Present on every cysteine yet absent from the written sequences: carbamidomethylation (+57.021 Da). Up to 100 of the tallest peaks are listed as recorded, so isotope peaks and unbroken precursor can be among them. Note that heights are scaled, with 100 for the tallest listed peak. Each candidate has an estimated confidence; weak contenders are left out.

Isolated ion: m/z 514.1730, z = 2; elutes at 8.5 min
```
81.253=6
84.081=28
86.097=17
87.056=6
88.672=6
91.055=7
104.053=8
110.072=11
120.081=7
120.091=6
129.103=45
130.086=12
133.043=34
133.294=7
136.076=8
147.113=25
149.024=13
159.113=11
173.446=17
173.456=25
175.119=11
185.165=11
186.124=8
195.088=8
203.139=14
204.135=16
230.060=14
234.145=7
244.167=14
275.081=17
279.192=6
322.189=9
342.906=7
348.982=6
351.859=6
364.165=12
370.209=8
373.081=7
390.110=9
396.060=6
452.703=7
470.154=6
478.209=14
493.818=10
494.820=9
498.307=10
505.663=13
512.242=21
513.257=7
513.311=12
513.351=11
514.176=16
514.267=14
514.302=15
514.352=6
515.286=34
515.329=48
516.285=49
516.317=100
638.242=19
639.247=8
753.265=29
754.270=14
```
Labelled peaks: 147.113 (y1 +K) | 204.135 (y2 +G) | 364.165 (y3 +C) | 478.209 (y4 +N) | 638.242 (y5 +C) | 753.265 (y6 +D) | 275.081 (b2 +CN) | 390.110 (b3 +D) | 129.103 (y1-H2O) | 130.086 (y1-NH3) | 186.124 (y2-H2O) | 373.081 (b3-NH3) | 133.043 (a1) | 505.663 (precursor-NH3²⁺) | 514.176 (precursor²⁺) | 84.081 (immonium K-NH3) | 87.056 (immonium N) | 639.247 (y5 isotope) | 754.270 (y6 isotope)
Leading candidate: CNDCNCGK
Reliability: 99%
PTMs: only the fixed ones
Calculated mass: 1026.3317 Da
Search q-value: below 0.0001
Precursor neutral mass: 1026.331 Da
Residues the ladder does not order: C1-N2

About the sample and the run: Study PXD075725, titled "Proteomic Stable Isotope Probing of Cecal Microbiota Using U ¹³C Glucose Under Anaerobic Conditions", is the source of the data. Conditions of this sample: organism: mouse cecal microbiota; treatment: 100% U-13C glucose labelling; medium: deoxygenated M9 medium with 0.3 g/L sodium thioglycolate; setting: anaerobic incubation. The protease used was trypsin. Mass spectrometer: Orbitrap Fusion Lumos. Fragmentation method: HCD.